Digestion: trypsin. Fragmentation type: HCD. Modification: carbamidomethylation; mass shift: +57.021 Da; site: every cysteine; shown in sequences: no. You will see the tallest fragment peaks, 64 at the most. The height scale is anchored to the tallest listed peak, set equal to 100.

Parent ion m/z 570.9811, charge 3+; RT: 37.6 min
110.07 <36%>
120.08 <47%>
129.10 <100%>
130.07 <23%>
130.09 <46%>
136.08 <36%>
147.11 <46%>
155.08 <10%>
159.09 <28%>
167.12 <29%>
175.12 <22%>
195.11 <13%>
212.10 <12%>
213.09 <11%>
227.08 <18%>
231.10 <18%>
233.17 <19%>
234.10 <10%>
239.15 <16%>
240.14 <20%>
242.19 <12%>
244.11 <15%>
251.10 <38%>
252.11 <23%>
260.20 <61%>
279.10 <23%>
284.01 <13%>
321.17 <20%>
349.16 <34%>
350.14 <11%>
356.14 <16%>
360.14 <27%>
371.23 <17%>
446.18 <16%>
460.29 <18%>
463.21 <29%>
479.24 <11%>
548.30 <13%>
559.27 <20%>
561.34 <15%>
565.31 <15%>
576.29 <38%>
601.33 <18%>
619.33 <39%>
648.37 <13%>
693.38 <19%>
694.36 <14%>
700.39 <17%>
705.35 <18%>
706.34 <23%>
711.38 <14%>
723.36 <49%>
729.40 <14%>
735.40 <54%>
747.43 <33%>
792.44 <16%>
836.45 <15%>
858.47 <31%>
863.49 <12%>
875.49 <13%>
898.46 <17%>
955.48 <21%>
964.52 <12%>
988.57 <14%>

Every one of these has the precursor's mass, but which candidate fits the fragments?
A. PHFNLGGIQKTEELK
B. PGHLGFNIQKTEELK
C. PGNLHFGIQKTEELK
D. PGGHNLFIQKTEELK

D - PGGHNLFIQKTEELK. Matched b and y fragment ions: 9 for A, 10 for B, 10 for C and 14 for D.

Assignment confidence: very high, 99%
Fragment ions: 110.07 = imm(H) | 120.08 = imm(F) | 129.10 = y1-H2O+ | 130.09 = y1-NH3+ | 147.11 = y1+ | 155.08 = b2+ | 212.10 = b3+ | 213.09 = TE-H2O internal | 231.10 = TE internal | 242.19 = y2-H2O+ | 252.11 = HN internal | 260.20 = y2+ | 321.17 = a4+ | 349.16 = b4+ | 360.14 = TEE internal | 371.23 = y3-H2O+ | 446.18 = b5-NH3+ | 463.21 = b5+ | 548.30 = a6+ | 559.27 = b6-NH3+ | 565.31 = parent-NH3+++ | 576.29 = b6+ | 601.33 = y5-H2O+ | 619.33 = y5+ | 705.35 = b7-H2O+ | 706.34 = b7-NH3+ | 723.36 = b7+ | 747.43 = y6+ | 836.45 = b8+ | 858.47 = y7-NH3+ | 875.49 = y7+ | 964.52 = b9+ | 988.57 = y8+